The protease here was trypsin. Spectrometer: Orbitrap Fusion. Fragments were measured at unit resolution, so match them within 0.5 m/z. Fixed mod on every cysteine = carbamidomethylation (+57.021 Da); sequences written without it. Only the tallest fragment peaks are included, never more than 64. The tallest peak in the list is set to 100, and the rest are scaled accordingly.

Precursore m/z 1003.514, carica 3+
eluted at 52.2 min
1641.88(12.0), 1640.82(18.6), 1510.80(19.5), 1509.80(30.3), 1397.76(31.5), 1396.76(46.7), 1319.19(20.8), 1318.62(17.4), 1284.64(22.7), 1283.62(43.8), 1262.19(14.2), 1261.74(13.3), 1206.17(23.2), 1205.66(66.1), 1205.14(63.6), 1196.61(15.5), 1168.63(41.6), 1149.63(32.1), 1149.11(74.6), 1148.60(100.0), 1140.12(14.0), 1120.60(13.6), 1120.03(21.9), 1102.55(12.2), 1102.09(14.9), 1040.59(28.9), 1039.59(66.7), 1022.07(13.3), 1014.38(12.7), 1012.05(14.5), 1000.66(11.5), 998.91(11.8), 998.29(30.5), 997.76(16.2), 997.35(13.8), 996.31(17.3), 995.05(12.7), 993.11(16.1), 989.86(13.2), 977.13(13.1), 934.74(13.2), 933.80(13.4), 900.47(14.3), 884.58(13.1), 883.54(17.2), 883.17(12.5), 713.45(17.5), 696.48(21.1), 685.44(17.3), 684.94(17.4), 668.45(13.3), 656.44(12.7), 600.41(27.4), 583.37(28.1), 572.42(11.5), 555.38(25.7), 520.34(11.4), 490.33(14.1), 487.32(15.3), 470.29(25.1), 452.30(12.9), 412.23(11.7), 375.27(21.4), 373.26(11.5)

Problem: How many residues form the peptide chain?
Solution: The peptide has 28 residues.

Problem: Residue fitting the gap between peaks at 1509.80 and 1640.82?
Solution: A gap of 131.02 fits methionine (M), residue mass 131.04.

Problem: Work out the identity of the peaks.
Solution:
375.27  y3 +AER
490.33  y4 +D
1039.59  y9
520.34  y9++
1168.63  y10 +E
1283.62  y11 +D
1396.76  y12 +L
1509.80  y13 +I
1640.82  y14 +M
1120.03  y20++
1148.60  y21++ +G
1205.14  y22++ +L
1261.74  y23++ +L
1318.62  y24++ +N
373.26  b4
487.32  b5 +N
600.41  b6 +L
713.45  b7 +L
684.94  b14++
470.29  b5-NH3
583.37  b6-NH3
696.48  b7-NH3
572.42  a6
997.76  p-H2O+++
1040.59  y9 iso1
1284.64  y11 iso1
1397.76  y12 iso1
1510.80  y13 iso1
1641.88  y14 iso1

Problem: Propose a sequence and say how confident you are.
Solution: LGMANLLGGSNLNLMILDEPTTHLDAER [99%]

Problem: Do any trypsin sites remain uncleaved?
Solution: Missed sites: 0.

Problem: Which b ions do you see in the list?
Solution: b4, b5, b6, b7 and b14.